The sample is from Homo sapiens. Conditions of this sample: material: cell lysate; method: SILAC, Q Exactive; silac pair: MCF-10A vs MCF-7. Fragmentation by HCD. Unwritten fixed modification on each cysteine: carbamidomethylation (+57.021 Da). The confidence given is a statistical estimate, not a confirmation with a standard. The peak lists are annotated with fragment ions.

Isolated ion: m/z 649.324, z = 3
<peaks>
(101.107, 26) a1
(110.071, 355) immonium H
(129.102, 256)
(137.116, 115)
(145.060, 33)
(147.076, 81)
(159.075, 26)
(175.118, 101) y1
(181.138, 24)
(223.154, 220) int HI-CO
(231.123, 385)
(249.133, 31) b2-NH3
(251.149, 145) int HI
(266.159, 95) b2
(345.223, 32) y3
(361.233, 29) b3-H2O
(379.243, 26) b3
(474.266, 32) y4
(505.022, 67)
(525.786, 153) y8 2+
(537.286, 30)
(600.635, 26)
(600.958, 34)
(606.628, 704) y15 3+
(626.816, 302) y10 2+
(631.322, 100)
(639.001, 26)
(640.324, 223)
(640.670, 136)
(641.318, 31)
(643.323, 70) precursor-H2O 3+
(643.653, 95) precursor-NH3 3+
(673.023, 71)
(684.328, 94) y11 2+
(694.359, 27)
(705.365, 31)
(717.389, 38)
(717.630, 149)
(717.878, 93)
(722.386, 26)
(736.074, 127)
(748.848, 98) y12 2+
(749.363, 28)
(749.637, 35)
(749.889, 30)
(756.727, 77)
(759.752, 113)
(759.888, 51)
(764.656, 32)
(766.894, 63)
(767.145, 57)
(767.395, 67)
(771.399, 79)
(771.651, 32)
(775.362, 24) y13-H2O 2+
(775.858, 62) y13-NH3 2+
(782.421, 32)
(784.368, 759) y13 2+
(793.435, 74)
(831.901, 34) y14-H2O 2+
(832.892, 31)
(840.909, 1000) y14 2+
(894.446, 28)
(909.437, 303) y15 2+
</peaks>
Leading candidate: KHIAEDSDRKYEEVAR, 0.90
Modified residues: none | Theoretical neutral mass: 1944.9654 Da | Source protein: Tropomyosin beta chain (TPM2, P07951) | Residues: 152-167 | Species: Homo sapiens | Order not fixed by the main ion series: S7-D8, R9-E12, V14-A15